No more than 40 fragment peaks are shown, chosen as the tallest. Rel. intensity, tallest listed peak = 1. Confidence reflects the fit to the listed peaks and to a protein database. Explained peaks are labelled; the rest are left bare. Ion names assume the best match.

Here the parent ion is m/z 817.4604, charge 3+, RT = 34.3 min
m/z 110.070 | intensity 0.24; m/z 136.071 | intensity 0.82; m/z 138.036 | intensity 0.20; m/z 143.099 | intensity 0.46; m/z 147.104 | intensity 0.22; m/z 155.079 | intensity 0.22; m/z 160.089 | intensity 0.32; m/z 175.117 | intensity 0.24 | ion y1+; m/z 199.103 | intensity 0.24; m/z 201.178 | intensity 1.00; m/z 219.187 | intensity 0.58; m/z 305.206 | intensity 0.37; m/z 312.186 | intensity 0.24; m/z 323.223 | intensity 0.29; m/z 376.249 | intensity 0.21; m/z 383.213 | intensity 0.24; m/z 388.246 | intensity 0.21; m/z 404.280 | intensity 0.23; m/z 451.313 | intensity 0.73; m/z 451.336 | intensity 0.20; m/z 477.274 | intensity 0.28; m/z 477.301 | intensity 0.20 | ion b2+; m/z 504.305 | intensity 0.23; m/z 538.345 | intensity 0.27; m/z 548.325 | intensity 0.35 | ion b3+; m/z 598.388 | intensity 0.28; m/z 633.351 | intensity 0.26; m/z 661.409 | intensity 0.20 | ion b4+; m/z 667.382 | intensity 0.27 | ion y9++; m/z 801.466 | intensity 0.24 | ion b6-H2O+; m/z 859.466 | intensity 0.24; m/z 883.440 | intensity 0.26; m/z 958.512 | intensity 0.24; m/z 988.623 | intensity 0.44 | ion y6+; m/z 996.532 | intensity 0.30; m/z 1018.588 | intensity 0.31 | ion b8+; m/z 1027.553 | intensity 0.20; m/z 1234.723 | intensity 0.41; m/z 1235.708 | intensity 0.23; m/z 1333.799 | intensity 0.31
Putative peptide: [iTRAQ8plex]-TAALTGAQVVMDAVNK[iTRAQ8plex]PR
Confidence in the match: probable
PTMs: an iTRAQ 8-plex tag on the N-terminus and an iTRAQ 8-plex tag on K16
Chemical formula: C92[13C]14H184N30[15N]2O31S
Precursor error: -14.0 ppm
Explained intensity: 18%
Protein match: Inositol-1-monophosphatase (Ahy_B03g066265, A0A445A3U1)
Taxon: Arachis hypogaea

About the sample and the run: Sample source (organism): Arachis hypogaea. Sample conditions: run type: fraction series; material: shell; extract: high-pH reversed-phase peptide fraction; itraq channels: mixed treatment conditions. The protease here was trypsin. For these measurements the instrument was TripleTOF 5600.